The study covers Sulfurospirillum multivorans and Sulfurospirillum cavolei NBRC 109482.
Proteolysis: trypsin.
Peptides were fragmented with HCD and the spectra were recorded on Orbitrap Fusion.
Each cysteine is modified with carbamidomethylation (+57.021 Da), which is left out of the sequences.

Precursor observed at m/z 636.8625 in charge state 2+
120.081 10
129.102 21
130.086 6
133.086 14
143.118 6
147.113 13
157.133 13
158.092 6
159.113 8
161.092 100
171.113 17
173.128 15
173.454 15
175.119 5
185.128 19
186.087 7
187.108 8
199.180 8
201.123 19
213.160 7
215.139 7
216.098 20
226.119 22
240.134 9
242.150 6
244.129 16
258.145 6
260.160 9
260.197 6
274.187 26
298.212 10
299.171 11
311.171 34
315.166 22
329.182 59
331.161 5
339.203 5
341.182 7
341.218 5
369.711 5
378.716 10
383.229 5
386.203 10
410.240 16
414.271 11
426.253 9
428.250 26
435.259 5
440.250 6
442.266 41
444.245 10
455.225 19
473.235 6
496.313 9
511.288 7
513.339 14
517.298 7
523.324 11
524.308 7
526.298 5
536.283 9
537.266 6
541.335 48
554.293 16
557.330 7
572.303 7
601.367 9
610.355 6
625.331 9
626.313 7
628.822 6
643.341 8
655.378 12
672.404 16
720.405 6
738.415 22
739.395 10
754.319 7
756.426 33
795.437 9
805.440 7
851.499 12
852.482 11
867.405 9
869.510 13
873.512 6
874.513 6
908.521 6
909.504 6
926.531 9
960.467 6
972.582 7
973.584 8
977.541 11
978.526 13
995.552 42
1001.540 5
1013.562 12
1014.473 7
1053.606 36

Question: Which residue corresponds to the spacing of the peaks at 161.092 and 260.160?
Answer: The residue matching the gap of 99.068 is valine (V), residue mass 99.068.

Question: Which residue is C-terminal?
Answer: Alanine, A.

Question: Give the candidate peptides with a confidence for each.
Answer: LSQLVNTLGSVAA 99%

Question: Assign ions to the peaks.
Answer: 143.118 int(LG-CO) | 159.113 int(SV-CO) | 161.092 y2 | 171.113 int(LG) | 173.128 a2 | 187.108 int(SV) | 201.123 b2 | 213.160 int(LV) | 215.139 int(TL) | 216.098 int(SQ) | 226.119 int(GSV-H2O) | 240.134 int(LGS-H2O) | 242.150 y3-H2O | 244.129 int(GSV) | 258.145 int(LGS) | 260.160 y3 | 311.171 b3-H2O | 315.166 int(VNT) | 329.182 b3 | 341.218 int(QLV) | 386.203 y5-H2O | 414.271 a4 | 428.250 int(SQLV) | 442.266 b4 | 513.339 a5 | 517.298 y6 | 523.324 b5-H2O | 524.308 b5-NH3 | 541.335 b5 | 655.378 b6 | 738.415 b7-H2O | 739.395 b7-NH3 | 756.426 b7 | 851.499 b8-H2O | 852.482 b8-NH3 | 869.510 b8 | 908.521 b9-H2O | 909.504 b9-NH3 | 926.531 b9 | 995.552 b10-H2O | 1013.562 b10

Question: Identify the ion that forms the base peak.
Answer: m/z 161.092 is identified as y2, representing the last 2 residues (AA), charge 1+.